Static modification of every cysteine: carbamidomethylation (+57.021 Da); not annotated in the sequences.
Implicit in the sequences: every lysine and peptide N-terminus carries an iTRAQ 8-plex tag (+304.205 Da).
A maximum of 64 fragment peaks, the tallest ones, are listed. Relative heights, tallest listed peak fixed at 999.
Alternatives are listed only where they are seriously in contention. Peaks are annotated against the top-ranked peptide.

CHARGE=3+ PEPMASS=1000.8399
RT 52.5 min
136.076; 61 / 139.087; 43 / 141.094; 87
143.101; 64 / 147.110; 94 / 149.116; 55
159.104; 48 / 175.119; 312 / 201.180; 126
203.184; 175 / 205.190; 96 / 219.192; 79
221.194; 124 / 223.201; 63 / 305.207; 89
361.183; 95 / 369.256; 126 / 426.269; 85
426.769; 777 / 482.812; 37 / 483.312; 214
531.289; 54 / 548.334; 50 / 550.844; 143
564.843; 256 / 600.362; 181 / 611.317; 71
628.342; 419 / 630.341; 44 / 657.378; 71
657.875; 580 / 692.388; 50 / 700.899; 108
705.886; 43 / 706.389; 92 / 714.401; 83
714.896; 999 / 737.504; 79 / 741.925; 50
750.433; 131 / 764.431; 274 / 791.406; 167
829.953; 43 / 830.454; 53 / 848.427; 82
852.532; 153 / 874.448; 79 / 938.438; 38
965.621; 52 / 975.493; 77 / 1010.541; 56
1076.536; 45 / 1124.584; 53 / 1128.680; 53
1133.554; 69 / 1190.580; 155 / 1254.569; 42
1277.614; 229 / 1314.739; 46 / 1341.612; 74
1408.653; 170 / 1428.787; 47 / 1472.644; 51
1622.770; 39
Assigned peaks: 714.896 is b7++ | 426.769 is b2++ | 657.875 is b6++ | 628.342 is y6+ | 175.119 is y1+ | 764.431 is b8++ | 564.843 is b4++ | 1277.614 is y13-CH4SO+ | 483.312 is b3++ | 600.362 is b5++ | 1408.653 is y14-CH4SO+ | 791.406 is y7+ | 1190.580 is y12-CH4SO+ | 852.532 is b2+ | 369.256 is b1++ | 361.183 is y3+ | 706.389 is b7-NH3++ | 737.504 is b1+ | 1341.612 is y13+ | 611.317 is y6-NH3+ | 1133.554 is y11-CH4SO+ | 136.076 is imm. Y | 531.289 is y5+ | 830.454 is b9++ iso1 | 1128.680 is b4+ | 965.621 is b3+ | 1472.644 is y14+ | 1428.787 is b7+ | 1314.739 is b6+ | 1076.536 is y10-CH4SO+ | 829.953 is b9++ | 705.886 is b7-H2O++ | 1254.569 is y12+ | 938.438 is y8+
Shortlist:
- KDLYAN[Deamidated]NVMSGGTTM[Oxidation]YPGIADR picked at isotope +1 [85%]
Mods: deamidation on N6 and oxidation on M15 | Monoisotopic mass: 2998.4990 Da | Intensity explained: 72% | Backbone bonds with an ion: 16 of 21 | Neutral mass: 2999.498 Da (M+1 peak)

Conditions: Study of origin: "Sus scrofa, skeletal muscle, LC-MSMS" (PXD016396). Taxon: Sus scrofa domesticus. Weaned piglets were fed a control diet (1.31% lysine), a lysine-deficient diet (0.83%), or a lysine-deficient diet followed by rescue with the control level, to test whether satellite cells and the mTORC1 pathway mediate lysine-driven muscle growth. Longissimus dorsi muscle from day 28 was analysed by 8-plex iTRAQ proteomics, with the three diet groups multiplexed in each run. Cleavage enzyme: trypsin. Instrument = Orbitrap Fusion; fragmentation = HCD.